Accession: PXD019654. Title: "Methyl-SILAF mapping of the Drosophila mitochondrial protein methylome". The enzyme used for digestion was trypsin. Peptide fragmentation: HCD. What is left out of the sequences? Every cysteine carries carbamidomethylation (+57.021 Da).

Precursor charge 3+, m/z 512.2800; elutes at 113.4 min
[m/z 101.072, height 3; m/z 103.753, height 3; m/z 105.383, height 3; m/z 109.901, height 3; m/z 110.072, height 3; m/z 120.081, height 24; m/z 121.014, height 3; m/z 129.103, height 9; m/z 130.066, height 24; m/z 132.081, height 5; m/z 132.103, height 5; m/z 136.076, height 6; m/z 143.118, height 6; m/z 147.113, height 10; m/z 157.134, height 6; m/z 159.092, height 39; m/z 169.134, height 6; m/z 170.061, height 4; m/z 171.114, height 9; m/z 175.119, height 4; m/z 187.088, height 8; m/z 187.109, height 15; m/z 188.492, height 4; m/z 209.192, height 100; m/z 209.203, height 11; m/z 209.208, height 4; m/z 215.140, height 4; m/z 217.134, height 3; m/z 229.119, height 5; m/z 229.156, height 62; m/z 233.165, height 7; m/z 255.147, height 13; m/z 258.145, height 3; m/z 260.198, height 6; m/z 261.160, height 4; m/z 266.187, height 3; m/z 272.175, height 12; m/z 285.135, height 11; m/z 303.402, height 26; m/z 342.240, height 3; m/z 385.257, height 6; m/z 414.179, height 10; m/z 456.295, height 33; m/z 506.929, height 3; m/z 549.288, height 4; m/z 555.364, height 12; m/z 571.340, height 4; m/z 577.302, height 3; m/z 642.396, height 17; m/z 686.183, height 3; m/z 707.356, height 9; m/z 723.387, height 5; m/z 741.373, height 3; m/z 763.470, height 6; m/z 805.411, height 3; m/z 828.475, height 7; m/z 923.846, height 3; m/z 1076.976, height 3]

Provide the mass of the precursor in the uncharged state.
A neutral mass of 1533.818 Da follows from (m/z − 1.00728) × 3.

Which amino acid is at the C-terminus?
R (arginine).

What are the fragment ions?
175.12  y1+
272.18  y2+
385.26  y3+
456.30  y4+
555.36  y5+
642.40  y6+
828.48  y7+
285.14  b2+
414.18  b3+
707.36  b6+
255.15  y2-NH3+
258.15  int SVA
110.07  imm H
120.08  imm F
159.09  imm W

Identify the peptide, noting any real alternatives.
FHEPPVWSVALPR
Certainty: 0.99

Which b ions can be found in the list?
b2, b3 and b6.

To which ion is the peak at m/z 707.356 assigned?
The peak at m/z 707.356 is b6+: the first 6 residues (FHEPPV), charge 1+.